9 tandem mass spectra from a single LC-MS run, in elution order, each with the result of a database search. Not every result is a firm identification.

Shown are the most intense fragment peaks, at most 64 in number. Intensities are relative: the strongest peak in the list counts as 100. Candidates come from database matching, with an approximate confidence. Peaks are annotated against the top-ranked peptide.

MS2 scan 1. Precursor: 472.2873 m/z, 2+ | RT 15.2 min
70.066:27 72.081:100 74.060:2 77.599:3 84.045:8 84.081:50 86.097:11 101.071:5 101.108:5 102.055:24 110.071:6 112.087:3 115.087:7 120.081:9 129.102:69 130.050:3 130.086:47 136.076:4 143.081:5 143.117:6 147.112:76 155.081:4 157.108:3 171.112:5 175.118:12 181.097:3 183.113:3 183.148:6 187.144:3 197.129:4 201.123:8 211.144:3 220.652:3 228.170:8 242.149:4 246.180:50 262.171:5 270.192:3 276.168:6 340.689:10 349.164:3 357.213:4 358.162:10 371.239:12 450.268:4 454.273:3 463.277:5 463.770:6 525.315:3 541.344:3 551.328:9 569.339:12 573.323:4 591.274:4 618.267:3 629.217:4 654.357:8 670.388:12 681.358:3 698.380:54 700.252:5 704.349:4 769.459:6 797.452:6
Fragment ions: y1+ +R at 175.118; b2+ +RL at 270.192; b3+ +T at 371.239; b5+ +GL at 541.344; b7+ +LD at 769.459; y1-H2O+ at 157.108; b5-H2O++ at 262.171; parent-H2O++ at 463.277; parent-NH3++ at 463.770; T immonium at 74.060; L/I immonium at 86.097; R-NH3 immonium at 112.087
Assignment: RLTGLLDR
Certainty: fair

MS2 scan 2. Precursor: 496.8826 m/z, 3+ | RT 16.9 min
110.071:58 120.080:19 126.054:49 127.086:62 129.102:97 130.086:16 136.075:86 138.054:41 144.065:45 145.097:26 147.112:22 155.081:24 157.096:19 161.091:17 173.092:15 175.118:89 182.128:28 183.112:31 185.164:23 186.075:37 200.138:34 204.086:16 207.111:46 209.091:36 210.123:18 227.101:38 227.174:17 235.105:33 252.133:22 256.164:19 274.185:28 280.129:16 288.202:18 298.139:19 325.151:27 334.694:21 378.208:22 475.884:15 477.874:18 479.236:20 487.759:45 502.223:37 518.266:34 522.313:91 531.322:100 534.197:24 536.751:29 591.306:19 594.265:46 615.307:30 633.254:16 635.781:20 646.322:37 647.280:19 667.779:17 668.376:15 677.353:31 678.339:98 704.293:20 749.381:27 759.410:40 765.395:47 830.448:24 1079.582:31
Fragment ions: y1+ +R at 175.118; y2+ +L at 288.202; y5+ +GSV at 531.322; y6+ +H at 668.376; y6++ at 334.694; y7++ +S at 378.208; y10++ +SDD at 536.751; y11++ +D at 594.265; y12++ +M(ox) at 667.779; y13+++ +P at 477.874; b2+ +GP at 155.081; y12-CH4SO++ at 635.781; a2+ at 127.086; H immonium at 110.071
Assignment: GPM(ox)DSDDSHGSVLR
Certainty: firm

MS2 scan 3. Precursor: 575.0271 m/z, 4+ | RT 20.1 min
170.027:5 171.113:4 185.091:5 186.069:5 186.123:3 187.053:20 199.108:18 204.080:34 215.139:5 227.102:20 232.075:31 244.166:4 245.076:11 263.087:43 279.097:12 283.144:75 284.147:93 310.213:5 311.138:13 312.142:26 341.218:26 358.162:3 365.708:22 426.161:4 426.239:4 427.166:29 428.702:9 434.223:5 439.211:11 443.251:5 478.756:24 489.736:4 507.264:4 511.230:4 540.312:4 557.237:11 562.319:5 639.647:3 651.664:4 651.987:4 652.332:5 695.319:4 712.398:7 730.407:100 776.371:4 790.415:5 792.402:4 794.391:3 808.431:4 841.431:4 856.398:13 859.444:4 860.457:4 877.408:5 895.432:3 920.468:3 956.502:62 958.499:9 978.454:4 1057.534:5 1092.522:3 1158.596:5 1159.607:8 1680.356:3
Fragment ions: y4+ at 434.223; y5+ +K at 562.319; y7+ +PA at 730.407; y7++ at 365.708; y8+ +E at 859.444; y9+ +P at 956.502; y9++ at 478.756; y11+ +TT at 1158.596; b2+ +GC(pam) at 232.075; y7-H2O+ at 712.398; y8-H2O+ at 841.431; a2+ at 204.080; internal PEPAKE at 652.332
Assignment: GC(pam)NPSGHTQSVTTPEPAKEGTK
Certainty: good

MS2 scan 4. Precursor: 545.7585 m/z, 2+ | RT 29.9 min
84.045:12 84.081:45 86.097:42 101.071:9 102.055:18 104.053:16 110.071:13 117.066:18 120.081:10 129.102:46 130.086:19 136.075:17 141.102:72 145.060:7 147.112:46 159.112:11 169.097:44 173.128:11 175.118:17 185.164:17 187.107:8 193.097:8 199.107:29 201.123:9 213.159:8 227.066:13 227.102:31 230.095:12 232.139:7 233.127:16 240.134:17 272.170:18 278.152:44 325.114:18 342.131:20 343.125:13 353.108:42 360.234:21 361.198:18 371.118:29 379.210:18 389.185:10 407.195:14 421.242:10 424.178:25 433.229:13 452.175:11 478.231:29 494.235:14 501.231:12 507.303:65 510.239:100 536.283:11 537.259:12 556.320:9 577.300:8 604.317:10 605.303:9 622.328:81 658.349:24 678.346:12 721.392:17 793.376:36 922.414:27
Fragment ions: y1+ +K at 147.112; y2+ +M at 278.152; y3+ +E at 407.195; y4+ +A at 478.231; y5+ +V at 577.300; y6+ +T at 678.346; y7+ +D at 793.376; y8+ +E at 922.414; y9++ +P at 510.239; b2+ +AP at 169.097; y1-H2O+ at 129.102; y1-NH3+ at 130.086; y3-H2O+ at 389.185; y9-H2O++ at 501.231; a2+ at 141.102; internal PED at 342.131; E-H2O immonium at 84.045; K-NH3 immonium at 84.081; E immonium at 102.055; M immonium at 104.053
Assignment: APEDTVAEMK
Certainty: firm

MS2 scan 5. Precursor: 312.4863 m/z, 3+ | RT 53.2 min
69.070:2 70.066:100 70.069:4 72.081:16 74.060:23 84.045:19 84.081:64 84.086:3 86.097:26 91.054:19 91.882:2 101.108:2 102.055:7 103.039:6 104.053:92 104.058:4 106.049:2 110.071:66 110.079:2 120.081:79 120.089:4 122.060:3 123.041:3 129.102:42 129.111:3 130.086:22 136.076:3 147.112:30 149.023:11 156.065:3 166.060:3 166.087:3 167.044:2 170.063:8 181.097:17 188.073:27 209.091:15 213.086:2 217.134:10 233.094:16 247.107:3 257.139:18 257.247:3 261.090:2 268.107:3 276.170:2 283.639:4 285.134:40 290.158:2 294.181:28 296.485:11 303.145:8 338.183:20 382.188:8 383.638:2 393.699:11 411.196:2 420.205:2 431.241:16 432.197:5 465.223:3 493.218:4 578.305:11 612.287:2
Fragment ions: y1+ +K at 147.112; y1++ at 74.060; y2+ +F at 294.181; y3+ +H at 431.241; y4+ +F at 578.305; y5++ +P at 338.183; b2+ +ME at 261.090; y1-H2O+ at 129.102; y1-NH3+ at 130.086; y2-H2O+ at 276.170; y6-H2O++ at 393.699; a2+ at 233.094; internal FH-CO at 257.139; internal FH at 285.134; internal PFH at 382.188; P immonium at 70.066; E-H2O immonium at 84.045; K-NH3 immonium at 84.081; K immonium at 101.108; E immonium at 102.055; M immonium at 104.053; H immonium at 110.071; F immonium at 120.081
Assignment: MEPFHFK
Certainty: good

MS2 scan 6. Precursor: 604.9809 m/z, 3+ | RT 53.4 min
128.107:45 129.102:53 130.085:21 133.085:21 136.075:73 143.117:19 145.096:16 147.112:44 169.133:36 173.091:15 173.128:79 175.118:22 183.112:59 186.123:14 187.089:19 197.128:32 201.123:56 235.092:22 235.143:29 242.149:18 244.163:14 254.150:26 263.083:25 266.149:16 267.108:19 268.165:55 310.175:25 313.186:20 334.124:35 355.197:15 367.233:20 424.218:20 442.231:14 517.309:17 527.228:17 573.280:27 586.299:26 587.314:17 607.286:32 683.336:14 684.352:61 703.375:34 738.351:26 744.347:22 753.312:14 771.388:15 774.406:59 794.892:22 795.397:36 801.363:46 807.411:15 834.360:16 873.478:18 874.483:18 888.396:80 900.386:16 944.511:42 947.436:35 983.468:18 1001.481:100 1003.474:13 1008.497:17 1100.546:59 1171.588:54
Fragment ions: y1+ +K at 147.112; y5+ at 607.286; y6+ +H at 744.347; y7+ +G at 801.363; y8+ +S at 888.396; y9+ +L at 1001.481; y10+ +V at 1100.546; y11+ +A at 1171.588; y11++ at 586.299; y13++ +PV at 684.352; y15++ +SS at 771.388; b2+ +VT at 201.123; y1-H2O+ at 129.102; y1-NH3+ at 130.085; y9-H2O+ at 983.468; b2-H2O+ at 183.112; b3-H2O+ at 254.150; a2+ at 173.128; a3+ at 244.163; internal TA-CO at 145.096; internal PV-CO at 169.133; internal TA at 173.091; internal PV at 197.128; internal PVA at 268.165; internal SPVA at 355.197; internal PVAV at 367.233
Assignment: VTASSPVAVLSGHSC(pam)AQK
Certainty: firm
Another precursor seems to contribute: MMAVAADTLQR/2 at m/z 603.80, with y1+ at 175.118; b3+ at 334.124; y4+ at 517.309; y6+ at 703.375; y7+ at 774.406; y8+ at 873.478; y9+ at 944.511

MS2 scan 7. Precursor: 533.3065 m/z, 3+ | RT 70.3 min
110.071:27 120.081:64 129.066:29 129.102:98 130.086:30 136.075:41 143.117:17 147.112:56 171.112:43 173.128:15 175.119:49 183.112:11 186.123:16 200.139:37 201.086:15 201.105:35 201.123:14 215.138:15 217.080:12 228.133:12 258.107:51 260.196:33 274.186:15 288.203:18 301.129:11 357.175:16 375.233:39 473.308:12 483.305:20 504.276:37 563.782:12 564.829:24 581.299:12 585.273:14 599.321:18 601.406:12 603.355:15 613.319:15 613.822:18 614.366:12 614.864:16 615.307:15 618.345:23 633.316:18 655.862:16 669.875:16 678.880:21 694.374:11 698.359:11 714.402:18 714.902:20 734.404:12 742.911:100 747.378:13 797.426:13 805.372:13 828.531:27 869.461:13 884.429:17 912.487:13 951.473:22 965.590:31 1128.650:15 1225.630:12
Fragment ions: y1+ +K at 147.112; y2+ +I at 260.196; y4+ +NV at 473.308; y5+ +K at 601.406; y7+ +NL at 828.531; y8+ +H at 965.590; y8++ at 483.305; y9+ +Y at 1128.650; y9++ at 564.829; y10++ +V at 614.366; y11++ +E at 678.880; y12++ +A at 714.402; y13++ +G at 742.911; b2+ +IG at 171.112; b6+ at 633.316; b8+ +HN at 884.429; b12++ at 669.875; y1-H2O+ at 129.102; y1-NH3+ at 130.086; y13-NH3++ at 734.404; b6-H2O+ at 615.307; a2+ at 143.117; internal GA at 129.066; internal NL-CO at 200.139; internal AE at 201.086; internal NL at 228.133; internal GAE at 258.107; internal YH at 301.129; internal GAEV at 357.175; H immonium at 110.071; Y immonium at 136.075; y10++ isotope at 614.864; y12++ isotope at 714.902
Assignment: IGAEVYHNLKNVIK
Certainty: firm

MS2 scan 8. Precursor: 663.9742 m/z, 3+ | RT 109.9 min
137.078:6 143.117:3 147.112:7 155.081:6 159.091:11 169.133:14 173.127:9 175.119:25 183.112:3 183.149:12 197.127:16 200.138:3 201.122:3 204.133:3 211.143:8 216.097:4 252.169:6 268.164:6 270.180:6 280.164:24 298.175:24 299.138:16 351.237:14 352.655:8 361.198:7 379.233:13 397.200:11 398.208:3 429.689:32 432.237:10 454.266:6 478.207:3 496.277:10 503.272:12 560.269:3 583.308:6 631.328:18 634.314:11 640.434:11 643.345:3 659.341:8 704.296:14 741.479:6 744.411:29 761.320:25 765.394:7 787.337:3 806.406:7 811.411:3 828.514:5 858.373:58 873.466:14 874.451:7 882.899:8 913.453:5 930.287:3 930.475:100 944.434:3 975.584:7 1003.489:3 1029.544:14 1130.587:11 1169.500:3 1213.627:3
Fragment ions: y1+ +R at 175.119; y3+ +C(pam)E at 478.207; y5+ +PE at 704.296; y5++ at 352.655; y6+ +G at 761.320; y7+ +P at 858.373; y7++ at 429.689; a2+ at 299.138; internal PLG at 268.164; internal PLGEV at 496.277; internal PLGEVF at 643.345
Assignment: YYPLGEVFYPGPEC(pam)ER
Certainty: good

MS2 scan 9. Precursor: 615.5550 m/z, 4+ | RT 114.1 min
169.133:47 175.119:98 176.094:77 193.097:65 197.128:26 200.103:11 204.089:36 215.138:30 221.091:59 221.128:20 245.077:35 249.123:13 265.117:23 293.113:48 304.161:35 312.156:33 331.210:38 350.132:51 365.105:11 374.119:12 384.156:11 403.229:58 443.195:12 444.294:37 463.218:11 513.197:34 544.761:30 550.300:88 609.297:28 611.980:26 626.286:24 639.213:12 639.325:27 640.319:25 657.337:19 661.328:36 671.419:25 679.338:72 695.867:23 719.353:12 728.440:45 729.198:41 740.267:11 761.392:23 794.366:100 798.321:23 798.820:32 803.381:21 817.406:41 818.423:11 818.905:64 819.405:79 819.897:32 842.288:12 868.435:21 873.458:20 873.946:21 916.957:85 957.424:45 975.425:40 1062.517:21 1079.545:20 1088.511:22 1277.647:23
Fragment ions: y1+ +R at 175.119; y5+ at 609.297; y7+ +GH at 803.381; y9+ +GD at 975.425; y10+ +L at 1088.511; y10++ at 544.761; y9-H2O+ at 957.424; b17-H2O++ at 916.957
Assignment: QVLGQM(ox)VIDEELLGDGHSYSPR
Certainty: tentative

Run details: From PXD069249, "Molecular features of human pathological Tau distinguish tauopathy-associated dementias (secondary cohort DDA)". The sample derives from Homo sapiens. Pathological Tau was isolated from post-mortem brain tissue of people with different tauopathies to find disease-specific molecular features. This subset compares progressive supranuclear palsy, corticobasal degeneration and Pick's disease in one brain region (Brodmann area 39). Recorded for this sample: material: brain tissue, Brodmann area 39; extract: sarkosyl-insoluble fraction; clinical group: progressive supranuclear palsy. The protease here was trypsin. The fragmentation method was HCD, and the measurements were made on Q Exactive HF.